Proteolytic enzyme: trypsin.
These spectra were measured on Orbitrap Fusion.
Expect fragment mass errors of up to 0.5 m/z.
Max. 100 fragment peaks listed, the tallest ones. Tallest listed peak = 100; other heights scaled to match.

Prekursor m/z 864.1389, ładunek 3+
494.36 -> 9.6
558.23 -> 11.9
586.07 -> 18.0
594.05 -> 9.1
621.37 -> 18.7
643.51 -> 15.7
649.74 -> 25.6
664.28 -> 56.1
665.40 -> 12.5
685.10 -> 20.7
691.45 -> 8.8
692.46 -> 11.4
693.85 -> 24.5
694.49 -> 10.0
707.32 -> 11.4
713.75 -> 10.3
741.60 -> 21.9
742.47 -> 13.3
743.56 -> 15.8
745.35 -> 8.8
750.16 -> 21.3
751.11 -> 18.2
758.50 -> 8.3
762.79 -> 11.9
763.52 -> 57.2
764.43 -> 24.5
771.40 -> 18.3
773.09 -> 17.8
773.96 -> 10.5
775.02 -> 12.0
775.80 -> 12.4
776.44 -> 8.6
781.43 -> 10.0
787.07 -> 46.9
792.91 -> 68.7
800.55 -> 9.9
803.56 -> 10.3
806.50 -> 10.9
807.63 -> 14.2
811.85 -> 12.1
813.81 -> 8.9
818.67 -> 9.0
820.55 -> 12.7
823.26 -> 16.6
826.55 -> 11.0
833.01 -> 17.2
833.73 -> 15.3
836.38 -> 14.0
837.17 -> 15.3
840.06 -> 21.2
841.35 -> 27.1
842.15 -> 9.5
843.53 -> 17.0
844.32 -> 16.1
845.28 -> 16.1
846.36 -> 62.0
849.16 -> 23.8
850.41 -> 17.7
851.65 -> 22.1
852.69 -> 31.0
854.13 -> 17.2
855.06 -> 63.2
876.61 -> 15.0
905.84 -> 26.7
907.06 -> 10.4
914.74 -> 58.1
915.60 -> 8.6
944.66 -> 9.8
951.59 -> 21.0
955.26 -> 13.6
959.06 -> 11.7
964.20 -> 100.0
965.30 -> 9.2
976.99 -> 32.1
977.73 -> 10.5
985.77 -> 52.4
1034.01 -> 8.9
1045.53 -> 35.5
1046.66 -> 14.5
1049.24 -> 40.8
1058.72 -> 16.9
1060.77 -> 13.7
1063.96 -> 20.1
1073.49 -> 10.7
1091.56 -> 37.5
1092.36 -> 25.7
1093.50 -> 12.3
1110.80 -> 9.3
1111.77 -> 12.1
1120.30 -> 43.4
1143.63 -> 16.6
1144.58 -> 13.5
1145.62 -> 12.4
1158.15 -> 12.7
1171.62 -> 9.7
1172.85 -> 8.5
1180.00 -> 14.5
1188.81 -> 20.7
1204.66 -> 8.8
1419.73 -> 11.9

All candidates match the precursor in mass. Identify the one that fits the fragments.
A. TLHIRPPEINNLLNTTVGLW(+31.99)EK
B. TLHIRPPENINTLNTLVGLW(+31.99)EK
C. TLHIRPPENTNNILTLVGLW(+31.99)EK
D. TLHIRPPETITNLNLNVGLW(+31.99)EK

The answer is TLHIRPPENINTLNTLVGLW(+31.99)EK, option B. Counting the matched b and y ions gives 19 for A, 25 for B, 19 for C and 17 for D.

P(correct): 90%
Labelled peaks: 494.36 (y3) | 664.28 (y5) | 763.52 (y6) | 876.61 (y7) | 1091.56 (y9) | 1204.66 (y10) | 1419.73 (y12) | 985.77 (y17 2+) | 1120.30 (y19 2+) | 1188.81 (y20 2+) | 792.91 (y20 3+) | 621.37 (b5) | 944.66 (b8) | 1171.62 (b10) | 643.51 (b11 2+) | 807.63 (b14 2+) | 914.74 (b16 2+) | 964.20 (b17 2+) | 1049.24 (b19 2+) | 1158.15 (b20 2+) | 665.40 (y5 iso1) | 764.43 (y6 iso1) | 1092.36 (y9 iso1)